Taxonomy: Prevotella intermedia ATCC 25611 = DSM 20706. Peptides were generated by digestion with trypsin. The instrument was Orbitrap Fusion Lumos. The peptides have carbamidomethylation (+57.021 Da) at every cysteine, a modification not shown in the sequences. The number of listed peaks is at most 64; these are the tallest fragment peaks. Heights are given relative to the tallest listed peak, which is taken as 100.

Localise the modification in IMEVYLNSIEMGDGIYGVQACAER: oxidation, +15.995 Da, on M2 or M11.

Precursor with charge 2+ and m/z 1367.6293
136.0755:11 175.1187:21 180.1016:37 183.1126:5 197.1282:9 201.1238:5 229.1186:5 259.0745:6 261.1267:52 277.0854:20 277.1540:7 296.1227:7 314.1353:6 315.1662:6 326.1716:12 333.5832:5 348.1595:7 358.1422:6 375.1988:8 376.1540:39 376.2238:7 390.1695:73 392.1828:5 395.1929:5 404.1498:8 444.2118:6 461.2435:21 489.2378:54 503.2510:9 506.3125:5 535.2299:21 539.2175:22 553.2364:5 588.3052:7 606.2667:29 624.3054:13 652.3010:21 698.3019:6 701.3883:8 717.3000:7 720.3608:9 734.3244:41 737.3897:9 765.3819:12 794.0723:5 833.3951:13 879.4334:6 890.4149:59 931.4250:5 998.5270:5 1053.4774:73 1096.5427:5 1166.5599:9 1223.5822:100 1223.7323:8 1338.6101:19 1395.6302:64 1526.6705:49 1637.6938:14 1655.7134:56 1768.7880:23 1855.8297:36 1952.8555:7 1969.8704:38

The site is M2, that is, IM[Oxidation]EVYLNSIEMGDGIYGVQACAER. The ions b3 at 390.1695, b4 at 489.2378 and y15 at 1655.7134 fit M2 and not M11.

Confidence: 99%
Assigned peaks: 1223.58 = y11 | 390.17 = b3 | 1053.48 = y9 | 1395.63 = y13 | 890.41 = y8 | 1655.71 = y15 | 489.24 = b4 | 261.13 = b2 | 1526.67 = y14 | 734.32 = y6 | 376.15 = internal M[Oxidation]EV | 1969.87 = y18 | 1855.83 = y17 | 606.27 = y5 | 1768.79 = y16 | 539.22 = internal M[Oxidation]EVY | 175.12 = y1 | 652.30 = b5 | 461.24 = a4 | 535.23 = y4 | 277.09 = internal M[Oxidation]E | 1338.61 = y12 | 1637.69 = y15-H2O | 624.31 = a5 | 833.40 = y7 | 326.17 = b3-CH4SO | 765.38 = b6 | 136.08 = immonium Y | 1166.56 = y10 | 197.13 = b2-CH4SO | 737.39 = a6 | 701.39 = b6-CH4SO | 375.20 = y3 | 1952.86 = y18-NH3 | 277.15 = internal YL | 717.30 = y6-NH3 | 376.22 = internal VYL | 588.31 = b5-CH4SO | 879.43 = b7 | 444.21 = internal NSIE | 358.14 = internal M[Oxidation]EV-H2O | 259.07 = internal M[Oxidation]E-H2O | 315.17 = internal LNS | 392.18 = internal EVY | 229.12 = internal EV | 201.12 = internal SI | 183.11 = internal SI-H2O